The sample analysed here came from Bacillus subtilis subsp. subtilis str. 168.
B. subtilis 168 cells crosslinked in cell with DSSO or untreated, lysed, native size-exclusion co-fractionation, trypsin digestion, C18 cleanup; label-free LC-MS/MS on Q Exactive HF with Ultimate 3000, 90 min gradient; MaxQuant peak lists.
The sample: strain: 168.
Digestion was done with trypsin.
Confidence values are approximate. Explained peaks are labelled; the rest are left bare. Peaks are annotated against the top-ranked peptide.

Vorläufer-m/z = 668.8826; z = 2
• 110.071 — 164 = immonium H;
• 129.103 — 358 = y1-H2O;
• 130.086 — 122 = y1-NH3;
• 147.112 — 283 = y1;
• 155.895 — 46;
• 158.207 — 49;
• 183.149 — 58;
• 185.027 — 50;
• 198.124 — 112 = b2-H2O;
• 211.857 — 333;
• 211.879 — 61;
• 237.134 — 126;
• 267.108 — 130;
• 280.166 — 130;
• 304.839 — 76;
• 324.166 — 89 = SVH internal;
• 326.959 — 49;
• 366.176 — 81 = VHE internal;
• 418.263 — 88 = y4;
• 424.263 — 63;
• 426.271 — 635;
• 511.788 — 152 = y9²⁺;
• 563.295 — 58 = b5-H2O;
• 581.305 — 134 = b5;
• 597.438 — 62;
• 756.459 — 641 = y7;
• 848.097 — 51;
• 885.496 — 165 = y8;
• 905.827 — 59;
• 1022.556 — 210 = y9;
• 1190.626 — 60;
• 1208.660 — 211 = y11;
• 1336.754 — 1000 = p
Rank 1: KSVHEPLQTGIK - almost certain
Modified residues: none
Elemental formula: C59H101N17O18
Theoretical neutral mass: 1335.7510 Da
Precursor mass error: -0.3 ppm
Order taken from the database: S2-V3, P6-Q8, T9-I11